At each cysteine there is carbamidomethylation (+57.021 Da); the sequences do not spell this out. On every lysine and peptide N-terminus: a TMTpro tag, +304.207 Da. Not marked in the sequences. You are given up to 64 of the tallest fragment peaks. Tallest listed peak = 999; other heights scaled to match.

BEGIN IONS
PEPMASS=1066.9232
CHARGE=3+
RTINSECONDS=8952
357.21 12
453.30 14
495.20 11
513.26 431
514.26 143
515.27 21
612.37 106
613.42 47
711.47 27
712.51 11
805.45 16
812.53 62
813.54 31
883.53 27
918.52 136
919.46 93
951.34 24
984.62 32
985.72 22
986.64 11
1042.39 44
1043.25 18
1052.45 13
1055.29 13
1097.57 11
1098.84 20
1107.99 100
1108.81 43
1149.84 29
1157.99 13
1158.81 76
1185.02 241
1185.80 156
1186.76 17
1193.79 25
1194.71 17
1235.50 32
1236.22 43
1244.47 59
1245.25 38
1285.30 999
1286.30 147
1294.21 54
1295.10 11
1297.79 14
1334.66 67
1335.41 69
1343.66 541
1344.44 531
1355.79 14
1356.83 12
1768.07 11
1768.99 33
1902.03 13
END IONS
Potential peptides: {"VGSAADIPIN[+0.9840]ISETDLSLLTATVVPPSGR": "75%"}
Precursor neutral mass: 3197.748 Da
Peak identities: y5 at 513.26, y5 isotope at 514.26, y6 at 612.37, y6 isotope at 613.42, y7 at 711.47, y7 isotope at 712.51, b6 at 805.45, y8 at 812.53, y8 isotope at 813.54, y9 at 883.53, b7 at 918.52, b7 isotope at 919.46, y10 at 984.62, y10 isotope at 985.72, b19 2+ at 1107.99, b20-H2O 2+ at 1149.84, b20 2+ at 1158.81, b21-H2O 2+ at 1185.02, y12-NH3 at 1193.79, y12-NH3 isotope at 1194.71, b23-H2O 2+ at 1285.30, b23 2+ at 1294.21, y13 at 1297.79, b24-H2O 2+ at 1334.66, b24 2+ at 1343.66, b16 at 1902.03

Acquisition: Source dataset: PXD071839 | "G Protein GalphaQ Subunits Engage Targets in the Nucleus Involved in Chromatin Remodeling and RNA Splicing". The sample analysed here came from Homo sapiens. Proteolysis was carried out with trypsin. Tandem mass spectra were obtained on Orbitrap Fusion by means of CID fragmentation. The fragment scans are low resolution (about ±0.5 m/z).